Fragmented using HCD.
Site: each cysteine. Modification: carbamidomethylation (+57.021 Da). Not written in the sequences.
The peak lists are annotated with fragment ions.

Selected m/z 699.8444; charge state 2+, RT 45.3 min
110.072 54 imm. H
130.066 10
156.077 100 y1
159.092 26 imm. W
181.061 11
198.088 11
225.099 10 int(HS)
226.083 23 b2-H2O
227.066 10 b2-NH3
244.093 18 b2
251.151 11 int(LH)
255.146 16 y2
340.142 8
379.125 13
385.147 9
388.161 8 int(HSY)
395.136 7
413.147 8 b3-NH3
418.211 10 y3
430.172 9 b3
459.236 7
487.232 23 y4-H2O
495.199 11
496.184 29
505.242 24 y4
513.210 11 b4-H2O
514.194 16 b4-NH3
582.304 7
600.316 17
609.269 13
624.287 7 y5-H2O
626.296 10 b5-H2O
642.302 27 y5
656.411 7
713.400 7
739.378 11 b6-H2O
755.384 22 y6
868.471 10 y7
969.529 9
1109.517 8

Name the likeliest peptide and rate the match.
QDWTILHSYVH - high

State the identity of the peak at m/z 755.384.
m/z: 755.384 | Ion: y6 | Description: the last 6 residues (LHSYVH), charge 1+

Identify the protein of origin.
DENN domain-containing protein 10 (DENND10, Q8TCE6), residues 208 to 218; number of other genes with the same peptide: 1.

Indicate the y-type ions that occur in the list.
y1, y2, y3, y4, y5, y6 and y7.

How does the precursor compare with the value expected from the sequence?
Error in ppm: +1.0 (calculated m/z 699.8437).